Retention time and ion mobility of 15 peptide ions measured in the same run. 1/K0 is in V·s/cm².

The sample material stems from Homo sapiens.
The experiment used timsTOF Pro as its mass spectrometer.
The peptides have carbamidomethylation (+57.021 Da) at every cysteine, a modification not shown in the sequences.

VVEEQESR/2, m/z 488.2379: 3.9 min, 1/K0 0.838
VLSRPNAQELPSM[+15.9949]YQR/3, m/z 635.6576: 38.0 min, 1/K0 0.847
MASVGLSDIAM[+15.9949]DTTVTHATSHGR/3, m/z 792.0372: 50.1 min, 1/K0 1.032
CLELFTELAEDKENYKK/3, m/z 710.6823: 61.6 min, 1/K0 0.920
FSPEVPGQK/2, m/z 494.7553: 33.9 min, 1/K0 0.814
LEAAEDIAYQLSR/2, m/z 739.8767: 63.7 min, 1/K0 0.990
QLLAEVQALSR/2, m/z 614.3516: 61.7 min, 1/K0 0.940
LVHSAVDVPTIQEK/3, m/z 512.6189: 42.7 min, 1/K0 0.810
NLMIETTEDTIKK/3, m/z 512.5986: 44.8 min, 1/K0 0.816
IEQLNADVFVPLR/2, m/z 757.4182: 76.6 min, 1/K0 1.046
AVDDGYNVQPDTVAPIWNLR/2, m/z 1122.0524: 81.4 min, 1/K0 1.224
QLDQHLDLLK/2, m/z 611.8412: 48.1 min, 1/K0 0.949
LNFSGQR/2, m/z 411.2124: 24.0 min, 1/K0 0.759
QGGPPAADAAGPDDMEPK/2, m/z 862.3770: 37.3 min, 1/K0 1.055
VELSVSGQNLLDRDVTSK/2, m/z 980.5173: 57.2 min, 1/K0 1.203